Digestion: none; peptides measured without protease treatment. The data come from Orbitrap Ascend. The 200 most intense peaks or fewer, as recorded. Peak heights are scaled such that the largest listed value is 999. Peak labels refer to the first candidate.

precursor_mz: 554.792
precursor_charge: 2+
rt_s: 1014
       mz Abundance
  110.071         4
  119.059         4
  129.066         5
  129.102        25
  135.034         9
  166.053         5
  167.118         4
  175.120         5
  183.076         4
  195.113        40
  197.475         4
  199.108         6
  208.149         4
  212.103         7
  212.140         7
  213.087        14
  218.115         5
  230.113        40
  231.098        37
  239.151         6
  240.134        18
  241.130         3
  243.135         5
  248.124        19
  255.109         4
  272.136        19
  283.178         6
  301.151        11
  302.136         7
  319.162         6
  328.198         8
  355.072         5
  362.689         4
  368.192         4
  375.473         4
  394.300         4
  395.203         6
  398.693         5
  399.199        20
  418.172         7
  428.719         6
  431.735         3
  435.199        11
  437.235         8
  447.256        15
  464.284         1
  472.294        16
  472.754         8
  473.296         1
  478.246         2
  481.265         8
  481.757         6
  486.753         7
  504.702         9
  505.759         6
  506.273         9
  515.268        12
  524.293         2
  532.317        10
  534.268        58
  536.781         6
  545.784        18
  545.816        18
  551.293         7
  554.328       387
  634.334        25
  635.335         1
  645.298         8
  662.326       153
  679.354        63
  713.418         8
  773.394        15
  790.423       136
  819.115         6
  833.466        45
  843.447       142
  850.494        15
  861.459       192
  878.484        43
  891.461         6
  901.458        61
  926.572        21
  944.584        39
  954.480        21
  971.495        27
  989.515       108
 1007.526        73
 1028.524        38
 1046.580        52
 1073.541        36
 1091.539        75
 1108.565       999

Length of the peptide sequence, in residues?
9 residues long.

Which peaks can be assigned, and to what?
248.124 = y2, 319.162 = y3, 447.256 = y4, 272.136 = b2, 435.199 = b3, 534.268 = b4, 662.326 = b5, 790.423 = b6, 861.459 = b7, 989.515 = b8, 230.113 = y2-H2O, 231.098 = y2-NH3, 301.151 = y3-H2O, 302.136 = y3-NH3, 255.109 = b2-NH3, 418.172 = b3-NH3, 645.298 = b5-NH3, 773.394 = b6-NH3, 843.447 = b7-H2O, 486.753 = b8-NH3(2+), 506.273 = a4, 634.334 = a5, 833.466 = a7, 545.784 = precursor-H2O(2+), 328.198 = internal QKA, 635.335 = a5 M+1

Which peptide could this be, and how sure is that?
RDYVQKAQT
Probability: 99%

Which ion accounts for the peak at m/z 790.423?
The signal at m/z 790.423 corresponds to b6, namely the first 6 residues (RDYVQK), charge 1+.

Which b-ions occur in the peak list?
b2, b3, b4, b5, b6, b7 and b8.